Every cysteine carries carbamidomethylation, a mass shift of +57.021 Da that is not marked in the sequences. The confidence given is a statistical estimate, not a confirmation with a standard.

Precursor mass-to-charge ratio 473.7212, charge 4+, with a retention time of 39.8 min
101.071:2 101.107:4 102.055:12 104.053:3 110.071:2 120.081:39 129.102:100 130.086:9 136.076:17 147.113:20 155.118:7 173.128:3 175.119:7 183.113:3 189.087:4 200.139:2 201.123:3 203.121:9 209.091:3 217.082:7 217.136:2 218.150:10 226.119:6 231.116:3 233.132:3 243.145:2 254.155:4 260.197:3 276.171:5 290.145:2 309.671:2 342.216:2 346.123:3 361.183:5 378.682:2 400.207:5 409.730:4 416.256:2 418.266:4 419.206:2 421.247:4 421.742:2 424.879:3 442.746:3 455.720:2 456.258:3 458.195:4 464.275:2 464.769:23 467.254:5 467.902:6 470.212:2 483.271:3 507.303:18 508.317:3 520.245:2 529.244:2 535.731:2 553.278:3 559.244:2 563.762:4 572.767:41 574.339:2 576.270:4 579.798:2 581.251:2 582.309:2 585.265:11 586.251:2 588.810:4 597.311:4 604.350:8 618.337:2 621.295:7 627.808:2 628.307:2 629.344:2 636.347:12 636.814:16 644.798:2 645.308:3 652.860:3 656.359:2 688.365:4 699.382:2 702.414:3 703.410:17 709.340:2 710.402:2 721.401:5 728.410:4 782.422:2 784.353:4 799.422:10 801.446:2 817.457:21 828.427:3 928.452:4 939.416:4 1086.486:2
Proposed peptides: {"VMSGKVHEGEDFTNADR": "fairly high"}
Modified residues: none; Molecular formula: C78H122N24O29S; Calculated monoisotopic mass: 1890.8530 Da; Precursor error: +1.4 ppm; Share of listed intensity explained: 16%; Bonds covered: 6 of 16; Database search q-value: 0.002; Observed mass: 1890.856 Da
Interpreted peaks: {"imm(K)": 101.107, "imm(E)": 102.055, "imm(M)": 104.053, "imm(H)": 110.071, "imm(F)": 120.081, "y1": 175.119, "a2": 203.121, "b2": 231.116, "y2": 290.145, "y3": 361.183, "y4-NH3": 458.195, "y5-NH3": 559.244, "y5": 576.270, "b11^2+": 585.265}
Likely interfering peptide: KNVWTVAK (2+, m/z 473.28): y1 147.113, y2 218.150, b2 243.145, b3 342.216, y4 418.266, b5 629.344, y6 703.410, b6 728.410, y7 817.457

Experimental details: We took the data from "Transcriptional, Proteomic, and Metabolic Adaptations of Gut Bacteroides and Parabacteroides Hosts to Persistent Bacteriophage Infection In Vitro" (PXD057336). Proteolysis: trypsin. Instrument = Orbitrap Exploris 480; fragmentation = HCD.